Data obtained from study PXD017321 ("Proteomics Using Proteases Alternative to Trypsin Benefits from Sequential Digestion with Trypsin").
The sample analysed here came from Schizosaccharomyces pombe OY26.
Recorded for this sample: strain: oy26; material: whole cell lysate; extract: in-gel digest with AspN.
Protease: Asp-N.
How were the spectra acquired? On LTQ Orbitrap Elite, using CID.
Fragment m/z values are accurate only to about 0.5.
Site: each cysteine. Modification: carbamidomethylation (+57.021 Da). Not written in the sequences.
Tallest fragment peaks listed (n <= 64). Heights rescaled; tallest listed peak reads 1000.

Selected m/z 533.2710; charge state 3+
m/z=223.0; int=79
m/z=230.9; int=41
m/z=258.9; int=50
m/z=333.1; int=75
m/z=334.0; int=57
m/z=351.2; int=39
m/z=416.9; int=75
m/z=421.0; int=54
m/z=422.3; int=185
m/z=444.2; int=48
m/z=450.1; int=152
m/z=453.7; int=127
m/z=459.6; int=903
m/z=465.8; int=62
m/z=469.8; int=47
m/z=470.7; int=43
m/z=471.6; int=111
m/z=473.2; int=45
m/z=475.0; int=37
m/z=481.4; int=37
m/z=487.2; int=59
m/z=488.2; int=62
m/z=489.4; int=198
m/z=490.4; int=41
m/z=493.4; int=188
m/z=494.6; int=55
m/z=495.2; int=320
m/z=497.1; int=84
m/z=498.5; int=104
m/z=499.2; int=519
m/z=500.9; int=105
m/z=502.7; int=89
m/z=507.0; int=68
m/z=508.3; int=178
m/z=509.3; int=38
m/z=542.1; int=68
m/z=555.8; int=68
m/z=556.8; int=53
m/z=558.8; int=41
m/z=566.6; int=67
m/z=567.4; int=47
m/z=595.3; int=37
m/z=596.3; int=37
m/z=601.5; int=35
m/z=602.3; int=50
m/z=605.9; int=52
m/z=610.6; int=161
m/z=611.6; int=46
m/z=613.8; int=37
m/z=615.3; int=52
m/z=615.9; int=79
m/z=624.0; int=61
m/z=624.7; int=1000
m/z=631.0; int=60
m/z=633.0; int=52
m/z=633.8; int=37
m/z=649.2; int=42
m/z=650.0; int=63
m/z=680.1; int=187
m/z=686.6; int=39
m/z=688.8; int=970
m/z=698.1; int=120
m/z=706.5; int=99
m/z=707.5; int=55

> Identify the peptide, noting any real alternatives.
1) DANAKRGFHIHQFG	99%

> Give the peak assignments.
351.2: y3
488.2: y4
706.5: y12(2+)
495.2: y13(3+)
499.2: b9(2+)
624.7: b11(2+)
688.8: b12(2+)
459.6: b12(3+)
508.3: b13(3+)
471.6: y8(2+) or y12(3+)